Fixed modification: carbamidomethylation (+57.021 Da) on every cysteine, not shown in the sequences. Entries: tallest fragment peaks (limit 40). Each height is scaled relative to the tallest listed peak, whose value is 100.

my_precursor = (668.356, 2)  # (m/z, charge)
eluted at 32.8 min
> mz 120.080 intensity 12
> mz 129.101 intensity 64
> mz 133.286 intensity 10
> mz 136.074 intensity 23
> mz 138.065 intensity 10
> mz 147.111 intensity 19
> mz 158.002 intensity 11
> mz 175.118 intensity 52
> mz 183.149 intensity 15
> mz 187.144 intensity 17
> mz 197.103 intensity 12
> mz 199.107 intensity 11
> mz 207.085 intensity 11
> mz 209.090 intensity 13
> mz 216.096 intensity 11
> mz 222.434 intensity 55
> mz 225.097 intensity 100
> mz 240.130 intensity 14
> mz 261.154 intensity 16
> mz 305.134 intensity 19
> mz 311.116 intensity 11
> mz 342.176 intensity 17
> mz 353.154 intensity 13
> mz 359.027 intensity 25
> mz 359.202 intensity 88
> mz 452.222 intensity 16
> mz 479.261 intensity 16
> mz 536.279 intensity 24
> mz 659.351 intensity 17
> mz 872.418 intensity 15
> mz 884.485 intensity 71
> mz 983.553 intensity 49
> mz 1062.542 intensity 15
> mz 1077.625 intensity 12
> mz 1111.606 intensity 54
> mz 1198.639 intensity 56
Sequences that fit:
- HSQVGQGIGIPSR (very strong, 99%)
Modified residues: none
Calculated mass: 1334.7055 Da
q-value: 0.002
Precursor neutral mass: 1334.697 Da
Fragment annotation:
mz,ion
175.12,y1+
197.10,a2+
207.09,b2-H2O+
216.10,internal SQ
225.10,b2+
342.18,y3-NH3+
353.15,b3+
359.20,y3+
452.22,b4+
659.35,p-H2O++
884.49,y9+
983.55,y10+
1111.61,y11+
1198.64,y12+

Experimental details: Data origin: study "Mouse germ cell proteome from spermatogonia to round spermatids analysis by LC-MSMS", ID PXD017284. Organism(s): Mus musculus. The sample: material: male germ cells; fraction: fraction 4. The proteins had been digested by trypsin. Mass spectrometer Q Exactive HF, fragmentation HCD.